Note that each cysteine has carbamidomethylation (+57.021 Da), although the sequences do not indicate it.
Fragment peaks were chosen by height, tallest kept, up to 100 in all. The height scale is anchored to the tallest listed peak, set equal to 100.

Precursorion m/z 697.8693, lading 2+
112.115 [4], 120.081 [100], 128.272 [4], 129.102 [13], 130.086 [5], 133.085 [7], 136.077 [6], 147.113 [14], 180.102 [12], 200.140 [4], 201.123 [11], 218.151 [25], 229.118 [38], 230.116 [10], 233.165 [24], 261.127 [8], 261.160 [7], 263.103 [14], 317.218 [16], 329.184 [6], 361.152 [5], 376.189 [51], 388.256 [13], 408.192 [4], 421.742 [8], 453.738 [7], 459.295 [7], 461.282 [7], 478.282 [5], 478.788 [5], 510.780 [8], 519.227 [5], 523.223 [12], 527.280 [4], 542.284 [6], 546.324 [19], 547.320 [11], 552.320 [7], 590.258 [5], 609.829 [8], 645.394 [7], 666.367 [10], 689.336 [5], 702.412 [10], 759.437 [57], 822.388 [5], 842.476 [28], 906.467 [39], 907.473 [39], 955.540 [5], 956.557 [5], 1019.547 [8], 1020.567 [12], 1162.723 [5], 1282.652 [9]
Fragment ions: 147.113 is y1 +K; 218.151 is y2 +A; 317.218 is y3 +V; 388.256 is y4 +A; 459.295 is y5 +A; 546.324 is y6 +S; 645.394 is y7 +V; 702.412 is y8 +G; 759.437 is y9 +G; 906.467 is y10 +M[+15.9949]; 453.738 is y10 2+; 1019.547 is y11 +L; 229.118 is b2 +ID; 376.189 is b3 +F; 129.102 is y1-H2O; 130.086 is y1-NH3; 200.140 is y2-H2O; 842.476 is y10-CH4SO; 421.742 is y10-CH4SO 2+; 201.123 is a2; 233.165 is internal-FL-CO; 261.127 is internal-LM[+15.9949]; 261.160 is internal-FL; 263.103 is internal-DF; 329.184 is internal-VSAA; 361.152 is internal-M[+15.9949]GGV; 408.192 is internal-FLM[+15.9949]; 523.223 is internal-DFLM[+15.9949]; 120.081 is imm F; 907.473 is y10 13C
Sequence: IDFLM[+15.9949]GGVSAAVAK - confident, 99%
PTMs: oxidation on M5; Elemental formula: C62H103N15O19S; Monoisotopic mass: 1393.7275 Da; Precursor mass error: -2.5 ppm; Intensity explained: 78%; Neutral mass: 1393.724 Da; Termini: one end was not made by the enzyme; Order not fixed by the main ion series: I1-D2

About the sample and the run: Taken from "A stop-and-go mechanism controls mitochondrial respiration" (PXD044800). The biological material was derived from Saccharomyces cerevisiae. Sample details: material: mitochondria. The protease here was trypsin. MS used: Orbitrap Exploris 480.